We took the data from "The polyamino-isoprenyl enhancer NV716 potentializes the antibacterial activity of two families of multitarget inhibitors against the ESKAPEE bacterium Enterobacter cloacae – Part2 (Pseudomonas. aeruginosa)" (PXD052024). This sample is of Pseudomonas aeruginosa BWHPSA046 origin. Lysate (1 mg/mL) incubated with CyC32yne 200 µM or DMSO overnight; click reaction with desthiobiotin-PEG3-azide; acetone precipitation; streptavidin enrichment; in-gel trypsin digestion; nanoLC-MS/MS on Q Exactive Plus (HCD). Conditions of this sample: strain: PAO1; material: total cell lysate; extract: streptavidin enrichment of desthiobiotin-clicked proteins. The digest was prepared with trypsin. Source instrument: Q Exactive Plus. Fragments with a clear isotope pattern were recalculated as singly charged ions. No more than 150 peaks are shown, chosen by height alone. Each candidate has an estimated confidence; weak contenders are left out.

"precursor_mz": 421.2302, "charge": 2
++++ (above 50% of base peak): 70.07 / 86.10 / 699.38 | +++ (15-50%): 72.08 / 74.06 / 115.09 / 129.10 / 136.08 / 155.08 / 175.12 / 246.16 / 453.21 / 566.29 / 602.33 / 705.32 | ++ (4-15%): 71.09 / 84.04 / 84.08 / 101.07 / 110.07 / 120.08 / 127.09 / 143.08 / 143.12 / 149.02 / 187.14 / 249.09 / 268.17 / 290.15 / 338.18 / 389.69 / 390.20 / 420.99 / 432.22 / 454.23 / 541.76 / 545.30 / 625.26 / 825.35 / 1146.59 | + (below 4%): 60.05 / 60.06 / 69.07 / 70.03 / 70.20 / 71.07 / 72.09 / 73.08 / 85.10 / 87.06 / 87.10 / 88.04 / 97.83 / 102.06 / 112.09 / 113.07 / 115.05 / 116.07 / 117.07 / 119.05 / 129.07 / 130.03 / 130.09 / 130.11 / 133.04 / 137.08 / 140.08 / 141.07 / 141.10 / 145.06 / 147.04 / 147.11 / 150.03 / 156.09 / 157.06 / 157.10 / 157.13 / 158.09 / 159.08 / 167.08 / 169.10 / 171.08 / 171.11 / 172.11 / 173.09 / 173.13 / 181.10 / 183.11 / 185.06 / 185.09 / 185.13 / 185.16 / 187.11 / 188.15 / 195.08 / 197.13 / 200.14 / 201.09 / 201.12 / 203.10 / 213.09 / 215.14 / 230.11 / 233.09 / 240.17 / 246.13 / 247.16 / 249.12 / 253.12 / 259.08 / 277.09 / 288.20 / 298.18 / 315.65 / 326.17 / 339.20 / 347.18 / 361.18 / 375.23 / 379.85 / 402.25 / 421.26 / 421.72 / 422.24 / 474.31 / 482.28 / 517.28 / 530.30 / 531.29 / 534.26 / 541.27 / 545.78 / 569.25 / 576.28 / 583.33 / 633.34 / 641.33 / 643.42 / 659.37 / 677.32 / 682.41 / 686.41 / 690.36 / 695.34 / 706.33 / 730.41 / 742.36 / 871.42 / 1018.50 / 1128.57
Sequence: AAPGLADAR
Confidence: almost certain
Other candidates: none found
Modifications: none
Matched intensity: 52%
Backbone bonds with an ion: 7 of 8
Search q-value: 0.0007
Neutral mass: 840.446 Da
Peak annotations: y7 at 699.38; imm(P) at 70.07; imm(L/I) at 86.10; y6 at 602.33; y2 at 246.16; y1 at 175.12; int. PG at 155.08; a2 at 115.09; y5 at 545.30; y4 at 432.22; int. PGLAD at 454.23; b2 at 143.08; int. PG-CO at 127.09; int. PGL at 268.17; int. GL-CO at 143.12; y3 at 361.18; y2 13C at 247.16; imm(R-NH3) at 112.09; int. LA-CO at 157.13; y1-NH3 at 158.09; imm(L/I) 13C at 87.10; imm(P) 13C at 71.07; int. LA at 185.13; int. GL at 171.11; int. AP-CO at 141.10; int. PG 13C at 156.09; imm(D) at 88.04; int. AP at 169.10